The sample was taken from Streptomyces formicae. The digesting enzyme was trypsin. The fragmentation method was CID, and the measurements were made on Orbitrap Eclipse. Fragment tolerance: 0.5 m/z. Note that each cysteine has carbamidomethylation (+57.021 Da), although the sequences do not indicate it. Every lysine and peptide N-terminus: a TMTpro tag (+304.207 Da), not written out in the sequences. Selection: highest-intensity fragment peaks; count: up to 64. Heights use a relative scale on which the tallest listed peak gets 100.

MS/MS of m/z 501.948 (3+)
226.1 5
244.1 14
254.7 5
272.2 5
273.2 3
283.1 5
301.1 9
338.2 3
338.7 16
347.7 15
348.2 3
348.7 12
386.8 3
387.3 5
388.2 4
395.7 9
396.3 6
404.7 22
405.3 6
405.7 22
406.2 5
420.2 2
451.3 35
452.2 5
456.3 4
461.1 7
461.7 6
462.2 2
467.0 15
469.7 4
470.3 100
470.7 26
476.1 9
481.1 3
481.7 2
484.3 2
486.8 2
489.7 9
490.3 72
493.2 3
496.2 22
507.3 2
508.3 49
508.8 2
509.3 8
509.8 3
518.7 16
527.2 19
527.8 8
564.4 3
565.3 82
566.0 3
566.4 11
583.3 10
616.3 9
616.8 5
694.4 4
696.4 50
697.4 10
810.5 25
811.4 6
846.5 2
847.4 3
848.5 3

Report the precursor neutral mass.
1502.822 Da, the result of (m/z minus 1.00728) times 3.

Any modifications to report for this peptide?
The answer is no.

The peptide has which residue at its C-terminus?
The residue is lysine (K).

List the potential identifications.
* DYLNEGGK (very high, 99%)

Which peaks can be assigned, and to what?
338.7 (y4-H2O++) | 347.7 (y4++) | 395.7 (y5-H2O++) | 404.7 (y5++) | 405.7 (b4++) | 420.2 (b1+) | 451.3 (y1+) | 470.3 (b5++) | 489.7 (b6-H2O++) | 490.3 (y2-H2O+) | 496.2 (p-H2O+++) | 508.3 (y2+) | 527.2 (b7++) | 565.3 (y3+) | 583.3 (b2+) | 694.4 (y4+) | 696.4 (b3+) | 697.4 (b3+ iso1) | 810.5 (b4+) | 811.4 (b4+ iso1)